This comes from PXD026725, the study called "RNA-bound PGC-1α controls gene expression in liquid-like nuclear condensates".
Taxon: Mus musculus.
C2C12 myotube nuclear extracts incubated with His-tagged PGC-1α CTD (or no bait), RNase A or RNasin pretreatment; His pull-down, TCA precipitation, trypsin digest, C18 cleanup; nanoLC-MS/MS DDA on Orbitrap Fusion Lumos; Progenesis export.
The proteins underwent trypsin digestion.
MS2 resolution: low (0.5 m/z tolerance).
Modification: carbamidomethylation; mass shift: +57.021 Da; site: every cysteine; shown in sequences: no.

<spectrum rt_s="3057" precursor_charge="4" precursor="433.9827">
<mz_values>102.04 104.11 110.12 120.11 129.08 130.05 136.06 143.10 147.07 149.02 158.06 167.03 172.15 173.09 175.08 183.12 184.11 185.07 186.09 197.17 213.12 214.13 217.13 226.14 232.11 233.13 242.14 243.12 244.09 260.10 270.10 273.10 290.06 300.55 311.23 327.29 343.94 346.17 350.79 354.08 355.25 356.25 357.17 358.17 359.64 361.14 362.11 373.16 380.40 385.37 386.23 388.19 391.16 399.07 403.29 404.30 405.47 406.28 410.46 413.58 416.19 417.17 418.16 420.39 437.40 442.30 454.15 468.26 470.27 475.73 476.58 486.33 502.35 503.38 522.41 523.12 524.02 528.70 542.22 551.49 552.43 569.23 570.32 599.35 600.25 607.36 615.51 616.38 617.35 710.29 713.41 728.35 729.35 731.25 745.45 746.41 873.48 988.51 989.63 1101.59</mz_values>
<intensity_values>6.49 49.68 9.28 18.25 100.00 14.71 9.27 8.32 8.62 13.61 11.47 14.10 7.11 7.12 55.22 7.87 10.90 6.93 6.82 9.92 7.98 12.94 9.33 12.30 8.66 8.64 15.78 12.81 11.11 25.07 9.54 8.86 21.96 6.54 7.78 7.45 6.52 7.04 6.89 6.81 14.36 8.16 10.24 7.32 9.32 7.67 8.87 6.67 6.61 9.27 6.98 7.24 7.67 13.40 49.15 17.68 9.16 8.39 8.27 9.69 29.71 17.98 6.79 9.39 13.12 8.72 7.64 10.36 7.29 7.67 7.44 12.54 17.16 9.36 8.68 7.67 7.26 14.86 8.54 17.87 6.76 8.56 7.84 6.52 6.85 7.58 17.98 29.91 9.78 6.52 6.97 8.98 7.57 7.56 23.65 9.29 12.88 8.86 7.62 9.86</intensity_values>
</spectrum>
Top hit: MQMLKLDKENVLDR [confident, 99%]
Calculated mass: 1731.9012 Da | Mass error: +0.3 ppm | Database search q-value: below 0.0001 | From protein: Tropomyosin alpha-3 chain (Tpm3, P21107) | Position in protein: 9-22 | Taxon: Mus musculus | Measured neutral mass: 1731.902 Da | Residues whose order the peaks leave open: M1-Q2, L6-D7, K8-E9
Peak annotations: 104.11 Imm-M, 175.08 y1, 232.11 a2, 242.14 b2-H2O, 260.10 b2, 290.06 y2, 391.16 b3, 403.29 y3, 404.30 y3 iso1, 437.40 y7++, 502.35 y4, 551.49 y9++, 599.35 y5-NH3, 615.51 y10++, 616.38 y5, 617.35 y5 iso1, 713.41 b12-H2O++, 745.45 y6 or b6, 873.48 y7, 988.51 y8 or b8, 1101.59 y9